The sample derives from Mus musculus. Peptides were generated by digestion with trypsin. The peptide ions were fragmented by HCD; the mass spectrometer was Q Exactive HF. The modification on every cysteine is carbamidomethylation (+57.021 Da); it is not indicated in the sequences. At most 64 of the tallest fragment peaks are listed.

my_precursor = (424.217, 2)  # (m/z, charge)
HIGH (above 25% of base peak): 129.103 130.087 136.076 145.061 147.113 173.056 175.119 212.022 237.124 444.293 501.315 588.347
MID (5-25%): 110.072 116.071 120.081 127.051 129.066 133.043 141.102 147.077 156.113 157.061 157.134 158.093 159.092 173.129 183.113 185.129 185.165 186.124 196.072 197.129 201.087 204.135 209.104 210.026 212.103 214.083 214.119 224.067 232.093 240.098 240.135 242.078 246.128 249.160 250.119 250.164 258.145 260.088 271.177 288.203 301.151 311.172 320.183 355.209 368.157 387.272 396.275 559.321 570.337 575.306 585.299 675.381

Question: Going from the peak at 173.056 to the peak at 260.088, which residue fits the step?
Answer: Delta = 87.032; match: serine (S) (residue mass 87.032).

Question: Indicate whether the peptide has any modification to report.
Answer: No modifications to list.

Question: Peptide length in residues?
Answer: Number of residues: 9.

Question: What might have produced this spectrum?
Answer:
1. DGSSGGVIR: 0.99

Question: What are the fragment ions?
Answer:
a2: 145.061
y1-NH3: 158.093
b2: 173.056
y1: 175.119
internal-GGV: 214.119
a3: 232.093
b3-H2O: 242.078
b3: 260.088
y2-NH3: 271.177
y2: 288.203
internal-SGGV: 301.151
y3: 387.272
y4: 444.293
y5: 501.315
y6-H2O: 570.337
y6: 588.347
y7: 675.381

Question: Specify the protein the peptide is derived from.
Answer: Proteasome subunit beta type-6 (Psmb6, Q60692), residues 200 to 208.

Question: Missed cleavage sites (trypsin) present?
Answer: Zero missed sites.

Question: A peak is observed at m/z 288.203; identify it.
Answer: The signal at m/z 288.203 is annotated y2: the last 2 residues (IR), charge 1+.

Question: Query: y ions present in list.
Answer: y1, y2, y3, y4, y5, y6 and y7.